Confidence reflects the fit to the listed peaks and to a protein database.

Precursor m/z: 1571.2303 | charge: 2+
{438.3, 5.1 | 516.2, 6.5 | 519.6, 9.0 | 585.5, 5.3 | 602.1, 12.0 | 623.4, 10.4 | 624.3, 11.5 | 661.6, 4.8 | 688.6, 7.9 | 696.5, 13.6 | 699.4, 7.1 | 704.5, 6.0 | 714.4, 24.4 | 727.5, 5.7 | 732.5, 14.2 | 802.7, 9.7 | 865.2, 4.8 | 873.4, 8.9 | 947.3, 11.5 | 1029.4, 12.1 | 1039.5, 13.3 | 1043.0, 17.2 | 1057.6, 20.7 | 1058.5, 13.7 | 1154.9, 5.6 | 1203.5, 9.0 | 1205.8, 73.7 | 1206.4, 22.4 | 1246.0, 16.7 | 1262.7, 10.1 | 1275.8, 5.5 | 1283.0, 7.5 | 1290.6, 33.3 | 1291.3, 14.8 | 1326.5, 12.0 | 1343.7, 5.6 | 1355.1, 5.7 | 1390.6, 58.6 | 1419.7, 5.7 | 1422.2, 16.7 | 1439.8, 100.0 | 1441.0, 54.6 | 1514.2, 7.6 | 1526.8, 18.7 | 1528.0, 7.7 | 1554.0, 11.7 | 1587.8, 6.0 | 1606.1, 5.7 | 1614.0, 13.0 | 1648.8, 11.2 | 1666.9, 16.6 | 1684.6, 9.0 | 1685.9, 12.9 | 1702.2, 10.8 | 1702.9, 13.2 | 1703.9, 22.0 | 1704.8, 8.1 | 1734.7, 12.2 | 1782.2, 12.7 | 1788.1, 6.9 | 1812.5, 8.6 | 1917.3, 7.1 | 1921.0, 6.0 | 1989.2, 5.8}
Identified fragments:
* 802.7 = y7
* 1439.8 = y14
* 1526.8 = y15 +S
* 1614.0 = y16 +S
* 1788.1 = y18 +SS
* 1917.3 = y19 +E
* 1205.8 = y24^2
* 1290.6 = y26^2 +GL
* 1326.5 = y27^2 +A
* 1390.6 = y29^2 +GA
* 732.5 = b8
* 1057.6 = b11 +PEV
* 1154.9 = b12 +P
* 1702.9 = b18
* 585.5 = y5-NH3
* 714.4 = b8-H2O
* 1039.5 = b11-H2O
* 704.5 = a8
* 1587.8 = a17
* 1058.5 = b11+i
* 1441.0 = y14+i
Leading candidate: SC[Carbamidomethyl]DGAAGLPEVPAESSSSPPGSEVASLTQPEK (near certain, 99%)
PTMs: carbamidomethylation on C2
Elemental formula: C130H209N35O53S
Cleavages seen: 12 of 31
Protein: KN motif and ankyrin repeat domain-containing protein 2 (KANK2, Q63ZY3)
Protein positions: 411-442
Residues whose order the peaks leave open: S1-D3, G4-A5, G7-L8, P9-V11, P19-A25, S26-K32

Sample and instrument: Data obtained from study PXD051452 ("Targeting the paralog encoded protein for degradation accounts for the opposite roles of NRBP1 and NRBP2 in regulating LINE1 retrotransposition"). The sample under study is from Homo sapiens. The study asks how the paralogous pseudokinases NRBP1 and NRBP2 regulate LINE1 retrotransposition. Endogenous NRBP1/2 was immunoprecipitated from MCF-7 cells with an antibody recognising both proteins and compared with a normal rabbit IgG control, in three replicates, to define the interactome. The sample: strain: MCF-7; material: cells; extract: immunoprecipitate, in-gel trypsin digest. Cleavage enzyme: trypsin. The fragment scans are low resolution (about ±0.5 m/z).